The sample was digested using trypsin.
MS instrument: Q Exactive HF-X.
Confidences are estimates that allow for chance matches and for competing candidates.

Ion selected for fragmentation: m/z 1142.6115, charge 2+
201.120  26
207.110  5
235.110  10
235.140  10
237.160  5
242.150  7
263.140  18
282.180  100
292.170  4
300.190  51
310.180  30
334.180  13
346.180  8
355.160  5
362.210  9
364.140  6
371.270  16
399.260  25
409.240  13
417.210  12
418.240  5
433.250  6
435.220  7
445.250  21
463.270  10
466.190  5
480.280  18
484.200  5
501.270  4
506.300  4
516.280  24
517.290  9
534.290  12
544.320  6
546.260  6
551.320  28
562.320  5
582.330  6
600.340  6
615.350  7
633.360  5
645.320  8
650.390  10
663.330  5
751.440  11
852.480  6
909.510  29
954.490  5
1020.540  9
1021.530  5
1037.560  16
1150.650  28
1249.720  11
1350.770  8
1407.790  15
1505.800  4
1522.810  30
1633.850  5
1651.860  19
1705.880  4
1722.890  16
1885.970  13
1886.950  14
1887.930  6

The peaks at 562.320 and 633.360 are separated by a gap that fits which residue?
The gap equals 71.040 and corresponds to alanine (A), which has a residue mass of 71.037.

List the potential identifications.
VTVVYAEN(deam)GTVLQGTTVAAVYK
Probability correct: 99%

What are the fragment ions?
310.180 y2 | 409.240 y3 | 480.280 y4 | 551.320 y5 | 650.390 y6 | 751.440 y7 | 852.480 y8 | 909.510 y9 | 1037.560 y10 | 1150.650 y11 | 1249.720 y12 | 1350.770 y13 | 1407.790 y14 | 1522.810 y15 | 1651.860 y16 | 1722.890 y17 | 1885.970 y18 | 201.120 b2 | 300.190 b3 | 399.260 b4 | 562.320 b5 | 633.360 b6 | 534.290 y5-NH3 | 1020.540 y10-NH3 | 1505.800 y15-NH3 | 1633.850 y16-H2O | 1705.880 y17-NH3 | 282.180 b3-H2O | 544.320 b5-H2O | 615.350 b6-H2O | 235.110 YA internal | 242.150 LQ internal | 263.140 VY internal | 362.210 VVY internal